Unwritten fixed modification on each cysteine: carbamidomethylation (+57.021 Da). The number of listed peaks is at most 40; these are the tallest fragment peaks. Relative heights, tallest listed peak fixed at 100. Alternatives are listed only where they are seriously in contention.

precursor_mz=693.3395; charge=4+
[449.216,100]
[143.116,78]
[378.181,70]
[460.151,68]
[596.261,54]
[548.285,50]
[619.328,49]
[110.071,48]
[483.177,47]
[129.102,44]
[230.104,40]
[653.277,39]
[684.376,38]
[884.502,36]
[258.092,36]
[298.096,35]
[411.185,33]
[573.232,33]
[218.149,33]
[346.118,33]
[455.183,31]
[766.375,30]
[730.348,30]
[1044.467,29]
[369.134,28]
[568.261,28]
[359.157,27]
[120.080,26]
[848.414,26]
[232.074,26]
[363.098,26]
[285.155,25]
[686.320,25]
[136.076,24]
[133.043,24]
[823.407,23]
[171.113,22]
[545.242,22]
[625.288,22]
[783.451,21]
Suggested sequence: AVNACHIPCSDLLKDDITQAVACAK [90%]
PTMs: only the fixed ones
Calculated mass: 2769.3248 Da
Share of listed intensity explained: 73%
Bonds covered: 10 of 24
Neutral mass: 2769.329 Da
Residues whose order the peaks leave open: A1-V2, A4-H6, P8-I17, T18-Q19, A24-K25
Fragment assignments:
  218.149 y2 +AK
  378.181 y3 +C
  449.216 y4 +A
  548.285 y5 +V
  619.328 y6 +A
  848.414 y8 +TQ
  171.113 b2 +AV
  285.155 b3 +N
  653.277 b6 +ACH
  766.375 b7 +I
  129.102 y1-H2O
  730.348 y7-NH3
  143.116 a2
  625.288 a6
  232.074 int. AC
  258.092 int. PC
  298.096 int. CH
  346.118 int. NAC
  359.157 int. KDD
  363.098 int. CSD
  369.134 int. ACH
  460.151 int. PCSD
  483.177 int. NACH
  573.232 int. PCSDL
  686.320 int. PCSDLL
  110.071 imm(H)
  133.043 imm(C(cam))

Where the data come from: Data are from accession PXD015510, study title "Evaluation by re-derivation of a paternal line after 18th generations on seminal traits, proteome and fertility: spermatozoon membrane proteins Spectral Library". This sample is of Oryctolagus cuniculus cuniculus origin. Experimental condition: strain: paternal line R; material: spermatozoa. Digest: trypsin. Instrument of acquisition: TripleTOF 5600.